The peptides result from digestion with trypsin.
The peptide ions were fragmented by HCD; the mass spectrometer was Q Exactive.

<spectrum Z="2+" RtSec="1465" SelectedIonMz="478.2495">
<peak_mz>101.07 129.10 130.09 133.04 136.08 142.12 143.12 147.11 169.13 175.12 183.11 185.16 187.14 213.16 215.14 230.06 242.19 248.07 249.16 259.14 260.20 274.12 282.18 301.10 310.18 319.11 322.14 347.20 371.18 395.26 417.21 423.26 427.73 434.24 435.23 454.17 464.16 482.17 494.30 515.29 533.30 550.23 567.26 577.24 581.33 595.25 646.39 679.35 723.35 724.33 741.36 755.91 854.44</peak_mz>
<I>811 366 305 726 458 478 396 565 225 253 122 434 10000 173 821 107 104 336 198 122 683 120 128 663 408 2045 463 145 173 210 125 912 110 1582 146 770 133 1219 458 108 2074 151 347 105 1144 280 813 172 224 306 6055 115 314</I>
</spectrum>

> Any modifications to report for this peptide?
Yes. Modification(s): carbamidomethylation on C3.

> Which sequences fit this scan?
TIC[Carbamidomethyl]SAYLK
Confidence: 99%

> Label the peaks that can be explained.
129.10 = y1-H2O, 130.09 = y1-NH3, 133.04 = imm C(cam), 136.08 = imm Y, 147.11 = y1, 187.14 = a2, 215.14 = b2, 230.06 = int. C[Carbamidomethyl]S-H2O, 242.19 = y2-H2O, 248.07 = int. C[Carbamidomethyl]S, 260.20 = y2, 274.12 = int. IC[Carbamidomethyl], 301.10 = int. C[Carbamidomethyl]SA-H2O, 319.11 = int. C[Carbamidomethyl]SA, 322.14 = int. SAY, 371.18 = y6++, 423.26 = y3, 427.73 = y7++, 435.23 = int. SAYL, 482.17 = int. C[Carbamidomethyl]SAY, 494.30 = y4, 581.33 = y5, 723.35 = y6-H2O, 724.33 = y6-NH3, 741.36 = y6, 854.44 = y7

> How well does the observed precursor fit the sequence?
Calculation gives m/z 478.2495, hence an error of 0.0 ppm.

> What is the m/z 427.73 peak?
The peak at m/z 427.73 comes from y7++, that is, the last 7 residues (ICSAYLK), charge 2+.